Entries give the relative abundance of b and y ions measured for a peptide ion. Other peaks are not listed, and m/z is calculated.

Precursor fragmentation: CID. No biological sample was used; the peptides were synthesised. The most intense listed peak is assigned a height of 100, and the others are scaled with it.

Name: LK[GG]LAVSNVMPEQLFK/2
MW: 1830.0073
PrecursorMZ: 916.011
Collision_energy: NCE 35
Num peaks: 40
294.181 2 y2+
356.229 13 b2+
407.265 5 y3+
420.751 2 b7++
446.733 2 y7++
469.313 15 b3+
470.285 5 b8++
496.268 3 y8++
535.324 5 y4+
540.350 11 b4+
553.289 2 y9++
584.331 6 b10++
596.805 1 y10++
639.419 34 b5+
646.339 16 y11++
648.853 5 b11++
664.366 6 y5+
681.858 13 y12++
712.882 3 b12++
726.451 19 b6+
738.400 15 y13++
761.419 100 y6+
769.424 9 b13++
840.494 19 b7+
842.958 14 b14++
859.469 37 y14++
892.460 57 y7+
939.562 26 b8+
991.528 10 y8+
1070.603 65 b9+
1105.571 21 y9+
1167.655 6 b10+
1192.603 72 y10+
1291.672 32 y11+
1296.698 5 b11+
1362.709 30 y12+
1424.757 5 b12+
1475.793 37 y13+
1537.841 9 b13+
1684.909 4 b14+

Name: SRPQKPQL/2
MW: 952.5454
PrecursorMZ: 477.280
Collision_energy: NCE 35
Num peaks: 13
243.158 2 y4++
244.140 17 b2+
341.193 2 b3+
347.703 5 b6++
355.713 8 y6++
357.213 31 y3+
411.733 15 b7++
433.764 4 y7++
469.252 100 b4+
485.308 1 y4+
597.347 32 b5+
694.399 2 b6+
710.420 15 y6+

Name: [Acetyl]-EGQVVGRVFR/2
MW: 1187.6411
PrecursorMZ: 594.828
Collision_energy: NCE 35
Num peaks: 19
175.119 3 y1+
229.082 1 b2+
317.693 1 y5++
322.187 3 y2+
357.140 7 b3+
367.227 2 y6++
416.761 2 y7++
421.256 5 y3+
456.209 11 b4+
480.791 2 y8++
509.301 100 y9++
555.277 2 b5+
577.357 4 y4+
634.378 3 y5+
733.447 3 y6+
768.400 4 b7+
832.515 1 y7+
867.468 4 b8+
1014.537 14 b9+

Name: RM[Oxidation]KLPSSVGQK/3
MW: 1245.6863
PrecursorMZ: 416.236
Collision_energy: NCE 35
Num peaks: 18
147.113 7 y1+
259.650 21 y5++
273.165 32 b4++
321.691 11 b5++
332.193 11 y3+
351.693 100 y7++
365.207 7 b6++
408.235 7 y8++
431.261 7 y4+
432.239 25 b3+
458.258 7 b8++
486.768 7 b9++
518.293 29 y5+
545.323 46 b4+
545.800 11 y10++
550.798 18 b10++
605.325 21 y6+
702.378 54 y7+

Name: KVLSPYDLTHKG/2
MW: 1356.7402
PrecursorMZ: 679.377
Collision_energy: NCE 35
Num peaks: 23
204.134 4 y2+
228.171 4 b2+
341.193 17 y3+
428.287 22 b4+
442.241 7 y4+
465.738 14 y8++
509.254 9 y9++
525.340 1 b5+
555.325 36 y5+
565.796 13 y10++
577.814 8 b10++
615.330 21 y11++
641.861 100 b11++
670.352 43 y6+
688.403 2 b6+
803.430 41 b7+
833.415 5 y7+
916.514 7 b8+
930.468 92 y8+
1017.562 72 b9+
1130.584 63 y10+
1154.620 31 b10+
1229.652 22 y11+

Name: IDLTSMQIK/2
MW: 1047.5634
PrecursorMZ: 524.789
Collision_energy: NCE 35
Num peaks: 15
229.118 31 b2+
260.197 6 y2+
342.202 17 b3+
388.255 8 y3+
410.733 15 y7++
443.250 15 b4+
468.247 4 y8++
519.296 12 y4+
606.328 56 y5+
661.323 6 b6+
707.376 69 y6+
789.381 8 b7+
820.460 100 y7+
902.465 15 b8+
935.487 17 y8+

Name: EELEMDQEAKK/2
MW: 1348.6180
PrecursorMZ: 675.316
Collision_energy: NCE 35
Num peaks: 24
259.092 11 b2+
275.208 4 y2+
302.177 9 y5++
346.245 19 y3+
372.177 16 b3+
425.210 4 y7++
475.287 19 y4+
489.732 17 y8++
501.219 19 b4+
546.274 100 y9++
602.264 24 b10++
603.346 82 y5+
610.795 56 y10++
632.260 79 b5+
718.373 89 y6+
747.287 27 b6+
849.413 93 y7+
875.345 5 b7+
978.456 56 y8+
1004.388 17 b8+
1075.425 9 b9+
1091.540 39 y9+
1203.520 21 b10+
1220.583 8 y10+

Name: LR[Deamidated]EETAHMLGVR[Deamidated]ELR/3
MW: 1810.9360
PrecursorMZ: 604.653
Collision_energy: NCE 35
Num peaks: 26
271.176 6 b2+
288.203 5 y2+
365.714 3 y6++
400.219 3 b3+
417.246 5 y3+
419.706 8 b7++
485.227 6 b8++
487.776 2 y8++
541.769 5 b9++
556.306 4 y9++
570.279 3 b10++
574.331 8 y4+
591.824 4 y10++
619.814 2 b11++
642.348 7 y11++
673.399 2 y5+
698.356 4 b12++
706.869 9 y12++
730.421 18 y6+
762.877 21 b13++
771.391 100 y13++
843.505 6 y7+
849.933 3 y14++
969.446 1 b8+
974.545 4 y8+
1082.530 1 b9+